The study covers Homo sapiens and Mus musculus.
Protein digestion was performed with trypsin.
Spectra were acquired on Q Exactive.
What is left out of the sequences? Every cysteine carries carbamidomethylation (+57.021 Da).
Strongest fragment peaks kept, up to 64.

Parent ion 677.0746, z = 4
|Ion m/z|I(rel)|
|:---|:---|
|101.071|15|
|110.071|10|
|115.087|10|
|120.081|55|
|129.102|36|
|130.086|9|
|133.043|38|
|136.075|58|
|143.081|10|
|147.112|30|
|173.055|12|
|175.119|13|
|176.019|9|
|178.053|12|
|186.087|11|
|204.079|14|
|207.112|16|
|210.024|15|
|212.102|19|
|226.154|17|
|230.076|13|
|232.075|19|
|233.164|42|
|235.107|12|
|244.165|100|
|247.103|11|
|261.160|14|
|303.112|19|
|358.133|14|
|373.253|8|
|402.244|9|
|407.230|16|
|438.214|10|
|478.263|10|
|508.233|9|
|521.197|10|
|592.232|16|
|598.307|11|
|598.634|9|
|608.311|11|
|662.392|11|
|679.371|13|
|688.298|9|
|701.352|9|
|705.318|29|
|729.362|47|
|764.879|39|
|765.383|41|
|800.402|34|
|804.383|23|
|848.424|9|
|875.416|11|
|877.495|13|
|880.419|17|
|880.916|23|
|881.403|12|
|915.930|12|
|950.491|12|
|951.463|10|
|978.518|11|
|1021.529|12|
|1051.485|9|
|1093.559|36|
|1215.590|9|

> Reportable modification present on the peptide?
No, none.

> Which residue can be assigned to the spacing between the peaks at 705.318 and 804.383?
Spacing 99.065 -> valine (V), residue mass 99.068.

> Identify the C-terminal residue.
The residue is lysine (K).

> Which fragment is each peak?
147.112 [y1 +K], 244.165 [y2 +P], 407.230 [y3 +Y], 478.263 [y4 +A], 950.491 [y8], 1021.529 [y9 +A], 608.311 [y11²⁺ +GH], 729.362 [y14²⁺ +GGQ], 764.879 [y15²⁺ +A], 800.402 [y16²⁺ +A], 880.419 [y17²⁺ +C], 915.930 [y18²⁺ +A], 951.463 [y19²⁺ +A], 173.055 [b2 +DG], 230.076 [b3 +G], 358.133 [b4 +Q], 521.197 [b5 +Y], 592.232 [b6 +A], 705.318 [b7 +L], 804.383 [b8 +V], 875.416 [b9 +A], 129.102 [y1-H2O], 130.086 [y1-NH3], 226.154 [y2-H2O], 688.298 [b7-NH3], 115.087 [AA-CO internal], 143.081 [AA internal], 186.087 [GQ internal], 204.079 [AC-CO internal], 207.112 [YA-CO internal], 232.075 [AC internal], 235.107 [YA internal], 303.112 [AAC internal], 101.071 [Q immonium], 110.071 [H immonium], 133.043 [C(cam) immonium], 136.075 [Y immonium], 765.383 [y15²⁺+i], 880.916 [y17²⁺+i]

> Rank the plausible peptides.
* DGGQYALVAACAAGGQGHAMIVEAYPK: 99%